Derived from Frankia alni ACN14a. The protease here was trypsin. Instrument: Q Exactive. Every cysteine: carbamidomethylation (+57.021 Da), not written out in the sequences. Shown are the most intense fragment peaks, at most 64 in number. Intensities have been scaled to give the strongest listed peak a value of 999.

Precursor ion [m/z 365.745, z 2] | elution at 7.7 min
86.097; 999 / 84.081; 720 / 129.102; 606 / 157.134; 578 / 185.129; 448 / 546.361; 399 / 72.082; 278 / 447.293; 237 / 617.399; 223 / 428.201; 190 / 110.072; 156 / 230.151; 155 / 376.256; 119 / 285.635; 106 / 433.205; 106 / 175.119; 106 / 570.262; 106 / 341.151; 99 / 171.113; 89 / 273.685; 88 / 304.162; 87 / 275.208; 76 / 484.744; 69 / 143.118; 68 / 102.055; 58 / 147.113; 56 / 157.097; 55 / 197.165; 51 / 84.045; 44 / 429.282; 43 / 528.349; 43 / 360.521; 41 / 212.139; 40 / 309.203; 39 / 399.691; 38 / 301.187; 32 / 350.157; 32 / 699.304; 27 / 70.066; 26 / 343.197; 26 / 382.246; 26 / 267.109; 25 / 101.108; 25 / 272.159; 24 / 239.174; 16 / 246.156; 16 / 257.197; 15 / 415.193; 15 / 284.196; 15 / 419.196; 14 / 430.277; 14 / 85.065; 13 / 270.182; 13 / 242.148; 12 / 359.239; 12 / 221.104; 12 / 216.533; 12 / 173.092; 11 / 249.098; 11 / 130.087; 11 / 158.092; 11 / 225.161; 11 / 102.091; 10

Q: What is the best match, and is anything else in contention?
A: LAVATKK [99%]

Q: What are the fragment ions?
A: 86.097 (immonium L/I); 84.081 (immonium K-NH3); 129.102 (y1-H2O); 157.134 (a2); 185.129 (b2); 546.361 (y5); 72.082 (immonium V); 447.293 (y4); 617.399 (y6); 230.151 (TK internal); 376.256 (y3); 171.113 (AV internal); 273.685 (y5^2); 275.208 (y2); 143.118 (AV-CO internal); 147.113 (y1); 429.282 (y4-H2O); 528.349 (y5-H2O); 212.139 (TK-H2O internal); 309.203 (y6^2); 301.187 (ATK internal); 343.197 (AVAT internal); 101.108 (immonium K); 272.159 (VAT internal); 257.197 (y2-H2O); 284.196 (b3); 242.148 (AVA internal); 173.092 (AT internal); 130.087 (y1-NH3)

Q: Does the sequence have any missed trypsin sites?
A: 1 in total, after K6.